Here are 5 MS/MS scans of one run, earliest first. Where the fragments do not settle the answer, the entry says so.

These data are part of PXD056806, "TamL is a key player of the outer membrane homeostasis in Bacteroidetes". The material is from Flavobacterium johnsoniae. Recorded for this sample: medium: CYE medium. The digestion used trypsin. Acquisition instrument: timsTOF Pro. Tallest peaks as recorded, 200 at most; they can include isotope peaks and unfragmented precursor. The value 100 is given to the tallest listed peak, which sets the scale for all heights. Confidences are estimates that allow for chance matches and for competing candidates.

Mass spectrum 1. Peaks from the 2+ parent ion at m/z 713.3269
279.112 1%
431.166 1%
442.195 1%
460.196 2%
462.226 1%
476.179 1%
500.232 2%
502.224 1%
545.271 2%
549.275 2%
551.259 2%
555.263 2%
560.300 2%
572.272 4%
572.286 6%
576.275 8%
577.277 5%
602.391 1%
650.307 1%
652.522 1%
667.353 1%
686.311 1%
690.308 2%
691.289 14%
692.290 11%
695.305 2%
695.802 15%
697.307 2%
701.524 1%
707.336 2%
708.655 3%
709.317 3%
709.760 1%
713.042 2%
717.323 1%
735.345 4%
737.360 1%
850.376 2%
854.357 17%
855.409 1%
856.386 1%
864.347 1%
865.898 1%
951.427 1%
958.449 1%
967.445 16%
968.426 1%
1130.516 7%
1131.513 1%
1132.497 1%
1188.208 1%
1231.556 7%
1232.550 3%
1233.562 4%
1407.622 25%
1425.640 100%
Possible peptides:
1) GHTYLYDGGTGER	firm, 99%
Mods: none; Theoretical neutral mass: 1424.6321 Da; Mass error: +5.0 ppm; Explained intensity: 70%; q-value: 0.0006; Specificity: one end was not made by the enzyme
Peak identities: [(1425.640, "precursor+"), (854.357, "y(8)+"), (967.445, "y(9)+"), (691.289, "y(7)+"), (692.290, "y(7)+ isotope"), (576.275, "y(6)+"), (1130.516, "y(10)+"), (1231.556, "y(11)+"), (572.286, "b(5)+"), (577.277, "y(6)+ isotope"), (735.345, "b(6)+"), (1233.562, "y(11)+ 2nd isotope"), (1232.550, "y(11)+ isotope"), (850.376, "b(7)+"), (502.224, "y(5)-NH3+"), (1131.513, "y(10)+ isotope"), (717.323, "b(6)-H2O+"), (462.226, "y(4)+")]

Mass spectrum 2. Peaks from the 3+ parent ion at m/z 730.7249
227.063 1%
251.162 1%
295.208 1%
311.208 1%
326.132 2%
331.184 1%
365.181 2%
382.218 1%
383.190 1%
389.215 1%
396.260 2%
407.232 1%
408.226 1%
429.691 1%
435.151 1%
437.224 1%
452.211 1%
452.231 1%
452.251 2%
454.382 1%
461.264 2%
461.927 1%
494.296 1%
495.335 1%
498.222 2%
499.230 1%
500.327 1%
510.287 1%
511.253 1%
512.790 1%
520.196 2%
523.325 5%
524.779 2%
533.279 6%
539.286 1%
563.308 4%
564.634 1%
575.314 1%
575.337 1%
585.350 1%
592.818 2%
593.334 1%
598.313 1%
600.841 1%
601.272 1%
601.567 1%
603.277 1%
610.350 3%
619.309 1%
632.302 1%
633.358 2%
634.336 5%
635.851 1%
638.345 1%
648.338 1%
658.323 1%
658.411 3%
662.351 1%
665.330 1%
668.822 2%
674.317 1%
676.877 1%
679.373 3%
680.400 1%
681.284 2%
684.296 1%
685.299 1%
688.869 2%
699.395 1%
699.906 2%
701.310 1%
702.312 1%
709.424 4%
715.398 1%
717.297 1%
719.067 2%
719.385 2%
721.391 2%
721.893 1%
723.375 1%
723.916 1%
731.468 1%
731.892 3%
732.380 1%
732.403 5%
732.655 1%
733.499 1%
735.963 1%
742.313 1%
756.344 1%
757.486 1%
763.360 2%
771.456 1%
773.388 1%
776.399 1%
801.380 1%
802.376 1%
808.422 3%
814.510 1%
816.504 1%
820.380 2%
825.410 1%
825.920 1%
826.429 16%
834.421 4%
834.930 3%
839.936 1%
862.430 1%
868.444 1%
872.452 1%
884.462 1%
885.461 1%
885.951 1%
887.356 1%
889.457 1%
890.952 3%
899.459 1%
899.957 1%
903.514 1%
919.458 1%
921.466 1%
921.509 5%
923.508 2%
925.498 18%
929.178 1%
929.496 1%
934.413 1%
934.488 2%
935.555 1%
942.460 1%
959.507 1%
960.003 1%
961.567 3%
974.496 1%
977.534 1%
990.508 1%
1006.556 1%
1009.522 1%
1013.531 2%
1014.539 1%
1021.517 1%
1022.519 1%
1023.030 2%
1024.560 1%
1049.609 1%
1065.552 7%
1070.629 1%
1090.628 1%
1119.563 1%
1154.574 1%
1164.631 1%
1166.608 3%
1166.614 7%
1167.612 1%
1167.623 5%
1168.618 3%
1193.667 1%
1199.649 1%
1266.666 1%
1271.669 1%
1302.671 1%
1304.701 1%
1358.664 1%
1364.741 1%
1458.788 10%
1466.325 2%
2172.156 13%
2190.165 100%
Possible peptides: unknown

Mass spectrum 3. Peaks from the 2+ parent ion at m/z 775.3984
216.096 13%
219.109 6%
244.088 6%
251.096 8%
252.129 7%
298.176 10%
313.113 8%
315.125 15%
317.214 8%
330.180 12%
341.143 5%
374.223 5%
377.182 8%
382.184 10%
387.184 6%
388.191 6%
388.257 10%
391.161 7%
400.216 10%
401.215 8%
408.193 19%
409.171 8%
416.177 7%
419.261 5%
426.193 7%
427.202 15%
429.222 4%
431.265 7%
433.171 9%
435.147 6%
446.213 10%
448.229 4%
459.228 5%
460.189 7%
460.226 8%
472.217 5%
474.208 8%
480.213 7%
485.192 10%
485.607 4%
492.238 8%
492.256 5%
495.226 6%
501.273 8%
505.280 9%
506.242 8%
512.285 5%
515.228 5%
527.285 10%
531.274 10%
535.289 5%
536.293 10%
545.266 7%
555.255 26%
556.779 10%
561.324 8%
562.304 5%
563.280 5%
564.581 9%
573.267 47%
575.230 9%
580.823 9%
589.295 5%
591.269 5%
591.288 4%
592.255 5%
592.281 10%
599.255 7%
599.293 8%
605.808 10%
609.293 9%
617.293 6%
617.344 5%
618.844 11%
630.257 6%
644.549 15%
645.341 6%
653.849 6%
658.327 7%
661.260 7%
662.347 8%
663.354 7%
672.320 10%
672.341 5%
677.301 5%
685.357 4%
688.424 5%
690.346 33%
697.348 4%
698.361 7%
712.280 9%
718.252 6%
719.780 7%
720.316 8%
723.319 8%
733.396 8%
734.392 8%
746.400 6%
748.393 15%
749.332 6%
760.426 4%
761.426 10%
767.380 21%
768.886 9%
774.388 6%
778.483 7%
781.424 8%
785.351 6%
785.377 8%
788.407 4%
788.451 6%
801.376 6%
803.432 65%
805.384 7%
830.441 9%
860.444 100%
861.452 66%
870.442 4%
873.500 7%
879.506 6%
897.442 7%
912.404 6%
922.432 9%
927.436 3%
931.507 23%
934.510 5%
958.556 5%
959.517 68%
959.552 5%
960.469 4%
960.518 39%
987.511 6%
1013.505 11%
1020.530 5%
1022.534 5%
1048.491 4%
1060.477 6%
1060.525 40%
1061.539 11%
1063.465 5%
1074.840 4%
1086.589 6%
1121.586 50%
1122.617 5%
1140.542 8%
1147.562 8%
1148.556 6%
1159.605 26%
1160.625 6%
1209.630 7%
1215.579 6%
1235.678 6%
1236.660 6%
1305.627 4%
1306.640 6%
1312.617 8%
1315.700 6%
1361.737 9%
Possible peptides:
1) N[Deamidated]GAFSLVGGGDSVAAVK	firm, 98%
Mods: deamidation on N1; Theoretical neutral mass: 1548.7784 Da; Mass error: +2.5 ppm; Explained intensity: 32%; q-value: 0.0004
Peak identities: [(860.444, "y(10)+"), (959.517, "y(11)+"), (861.452, "y(10)+ isotope"), (803.432, "y(9)+"), (573.267, "b(6)-H2O+"), (960.518, "y(11)+ isotope"), (690.346, "b(7)+"), (216.096, "a(3)+"), (388.257, "y(4)+"), (317.214, "y(3)+"), (662.347, "a(7)+"), (391.161, "b(4)+"), (460.189, "b(5)-H2O+"), (653.849, "y(14)++"), (244.088, "b(3)+"), (645.341, "y(14)-NH3++"), (746.400, "y(8)+"), (1215.579, "b(14)-H2O+"), (591.269, "b(6)+"), (672.341, "b(7)-H2O+"), (563.280, "a(6)+"), (1063.465, "b(12)+")]

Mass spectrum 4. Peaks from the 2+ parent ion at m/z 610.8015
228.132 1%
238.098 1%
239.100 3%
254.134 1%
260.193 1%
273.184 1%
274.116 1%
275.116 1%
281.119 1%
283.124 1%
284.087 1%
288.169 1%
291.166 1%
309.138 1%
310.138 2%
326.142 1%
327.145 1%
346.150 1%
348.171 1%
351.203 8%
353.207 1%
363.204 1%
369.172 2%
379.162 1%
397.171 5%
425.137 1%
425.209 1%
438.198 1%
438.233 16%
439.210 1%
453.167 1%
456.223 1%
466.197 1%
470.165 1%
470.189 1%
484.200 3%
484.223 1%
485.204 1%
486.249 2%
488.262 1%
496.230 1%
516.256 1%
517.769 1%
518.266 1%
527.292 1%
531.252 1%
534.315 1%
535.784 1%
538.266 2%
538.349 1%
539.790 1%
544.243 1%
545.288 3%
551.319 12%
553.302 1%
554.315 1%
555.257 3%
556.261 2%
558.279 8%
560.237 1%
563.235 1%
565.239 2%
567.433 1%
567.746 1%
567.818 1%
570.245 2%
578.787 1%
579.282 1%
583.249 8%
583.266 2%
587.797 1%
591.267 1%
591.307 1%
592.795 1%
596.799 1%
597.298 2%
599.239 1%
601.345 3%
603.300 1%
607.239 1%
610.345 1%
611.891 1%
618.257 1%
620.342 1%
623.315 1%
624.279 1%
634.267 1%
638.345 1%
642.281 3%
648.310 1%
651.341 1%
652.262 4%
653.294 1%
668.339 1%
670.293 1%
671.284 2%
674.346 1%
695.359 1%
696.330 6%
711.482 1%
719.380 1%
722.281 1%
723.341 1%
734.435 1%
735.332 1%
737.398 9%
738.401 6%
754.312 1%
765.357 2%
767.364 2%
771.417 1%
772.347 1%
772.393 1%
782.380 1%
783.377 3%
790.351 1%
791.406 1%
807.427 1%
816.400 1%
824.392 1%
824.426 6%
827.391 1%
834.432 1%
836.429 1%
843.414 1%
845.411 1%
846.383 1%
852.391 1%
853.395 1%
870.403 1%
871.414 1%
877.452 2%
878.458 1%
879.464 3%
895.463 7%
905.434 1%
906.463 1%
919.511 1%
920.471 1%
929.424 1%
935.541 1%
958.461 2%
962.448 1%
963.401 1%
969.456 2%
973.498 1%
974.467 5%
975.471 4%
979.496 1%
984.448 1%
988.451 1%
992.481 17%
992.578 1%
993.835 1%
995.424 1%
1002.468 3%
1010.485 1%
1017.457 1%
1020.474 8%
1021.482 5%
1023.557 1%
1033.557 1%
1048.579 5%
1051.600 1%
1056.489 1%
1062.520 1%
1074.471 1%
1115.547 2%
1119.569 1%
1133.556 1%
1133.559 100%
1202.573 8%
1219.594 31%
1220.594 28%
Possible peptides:
1) N[Ammonia-loss]IDASWLSFGK	fair, 75%
Peak identities: [(1220.594, "precursor+"), (992.481, "y(9)-H2O+"), (438.233, "y(4)+"), (551.319, "y(5)+"), (737.398, "y(6)+"), (351.203, "y(3)+"), (895.463, "y(8)+"), (824.426, "y(7)+"), (738.401, "y(6)+ isotope"), (397.171, "b(4)+"), (652.262, "b(6)-H2O+"), (484.200, "b(5)+"), (783.377, "b(7)+"), (765.357, "b(7)-H2O+"), (877.452, "y(8)-H2O+"), (878.458, "y(8)-H2O+ isotope"), (485.204, "b(5)+ isotope"), (870.403, "b(8)+"), (871.414, "b(8)+ isotope"), (1010.485, "y(9)+"), (670.293, "b(6)+"), (852.391, "b(8)-H2O+"), (719.380, "y(6)-H2O+"), (379.162, "b(4)-H2O+"), (1056.489, "b(10)-H2O+"), (853.395, "b(8)-H2O+ isotope"), (1074.471, "b(10)+"), (466.197, "b(5)-H2O+"), (1017.457, "b(9)+")]

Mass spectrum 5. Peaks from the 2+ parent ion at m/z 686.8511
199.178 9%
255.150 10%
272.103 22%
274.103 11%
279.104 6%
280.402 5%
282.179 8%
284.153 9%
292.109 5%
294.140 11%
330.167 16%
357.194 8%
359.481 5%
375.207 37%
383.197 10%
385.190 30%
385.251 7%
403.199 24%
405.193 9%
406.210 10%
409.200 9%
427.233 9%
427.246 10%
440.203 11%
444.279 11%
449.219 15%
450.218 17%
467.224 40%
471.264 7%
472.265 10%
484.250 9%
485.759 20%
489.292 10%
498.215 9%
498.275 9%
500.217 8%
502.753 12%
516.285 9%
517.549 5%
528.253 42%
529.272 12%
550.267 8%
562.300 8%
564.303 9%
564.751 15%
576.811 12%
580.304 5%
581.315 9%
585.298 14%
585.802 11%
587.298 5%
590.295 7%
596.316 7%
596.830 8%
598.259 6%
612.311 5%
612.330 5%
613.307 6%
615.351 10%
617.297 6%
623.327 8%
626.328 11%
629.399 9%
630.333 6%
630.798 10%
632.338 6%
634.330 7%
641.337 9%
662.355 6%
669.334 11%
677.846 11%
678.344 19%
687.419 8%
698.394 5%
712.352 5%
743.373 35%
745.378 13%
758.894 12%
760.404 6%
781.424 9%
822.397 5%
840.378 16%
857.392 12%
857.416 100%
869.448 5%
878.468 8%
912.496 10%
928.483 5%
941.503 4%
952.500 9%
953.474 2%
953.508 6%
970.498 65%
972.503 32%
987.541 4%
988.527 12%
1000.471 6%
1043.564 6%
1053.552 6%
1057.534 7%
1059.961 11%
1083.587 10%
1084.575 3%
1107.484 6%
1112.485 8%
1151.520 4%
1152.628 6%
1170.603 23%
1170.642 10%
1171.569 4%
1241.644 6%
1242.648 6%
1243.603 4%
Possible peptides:
1) MASIINYIHSQ[Ammonia-loss]L	fair, 70%
Peak identities: [(857.416, "y(7)+"), (970.498, "y(8)+"), (528.253, "internal-NYIH"), (467.224, "y(4)+"), (375.207, "a(4)+"), (743.373, "y(6)+"), (385.190, "b(4)-H2O+"), (403.199, "b(4)+"), (1170.603, "y(10)+"), (272.103, "b(3)-H2O+"), (485.759, "y(8)++"), (678.344, "precursor-NH3++"), (330.167, "y(3)+"), (840.378, "y(7)-NH3+"), (449.219, "y(4)-H2O+"), (576.811, "y(10)-H2O++"), (677.846, "precursor-H2O++"), (1083.587, "y(9)+"), (516.285, "b(5)+"), (498.275, "b(5)-H2O+"), (952.500, "y(8)-H2O+"), (562.300, "y(5)-H2O+"), (953.508, "y(8)-H2O+ isotope"), (1152.628, "y(10)-H2O+"), (1241.644, "y(11)+"), (613.307, "b(6)-NH3+"), (1242.648, "y(11)+ isotope"), (630.333, "b(6)+"), (612.330, "y(11)-H2O++"), (580.304, "y(5)+"), (612.311, "b(6)-H2O+"), (953.474, "y(8)-NH3+")]